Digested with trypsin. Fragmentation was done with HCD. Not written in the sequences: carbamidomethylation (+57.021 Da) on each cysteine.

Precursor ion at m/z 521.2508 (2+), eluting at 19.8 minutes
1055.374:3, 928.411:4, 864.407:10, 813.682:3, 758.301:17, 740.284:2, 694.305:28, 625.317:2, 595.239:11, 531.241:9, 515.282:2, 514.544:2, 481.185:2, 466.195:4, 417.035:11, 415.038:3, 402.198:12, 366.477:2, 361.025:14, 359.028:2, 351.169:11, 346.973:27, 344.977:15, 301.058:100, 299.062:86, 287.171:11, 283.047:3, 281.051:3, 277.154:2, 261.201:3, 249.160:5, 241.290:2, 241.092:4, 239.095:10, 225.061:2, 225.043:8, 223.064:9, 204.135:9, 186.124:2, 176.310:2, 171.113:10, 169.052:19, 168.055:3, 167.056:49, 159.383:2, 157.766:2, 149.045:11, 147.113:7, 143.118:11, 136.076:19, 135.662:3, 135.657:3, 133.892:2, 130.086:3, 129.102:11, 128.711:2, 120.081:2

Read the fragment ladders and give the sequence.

The uncharged mass of the precursor at m/z 521.2508 (2+) is 1040.487 Da.

y fragments, read from the C-terminus, starting with one water and one proton (19.018):
y1 147.113: +128.095 = K
y2 204.135: +57.022 = G
y3 351.169: +147.034 = M(+15.99)
y4 466.195: +115.026 = D
y5 595.239: +129.044 = E
y6 758.301: +163.062 = Y
y8 928.411: +170.110 = tentatively A + V, or G + L/I, order unknown
Remainder from the last y ion to MH+: 113.08 = L/I

Reading, N- to C-terminus: L[gap 170.110]YEDM[+15.9949]GK (unresolved stretches are given as masses). L is written for L/I.

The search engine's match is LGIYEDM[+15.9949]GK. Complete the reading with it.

GI weighs 170.106, for the gap of 170.110.
Peptide mass: 1040.485 Da (calculated).

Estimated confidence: firm
Interpreted peaks:
y6-64 694.305
immonium Y 136.076
y6 758.301
y4-64 402.198
y3 351.169
y5 595.239
y3-64 287.171
a2 143.118
y1-18 129.102
y8-64 864.407
b2 171.113
y2 204.135
y5-64 531.241
y1 147.113
y4 466.195
y8 928.411
y1-17 130.086
y2-18 186.124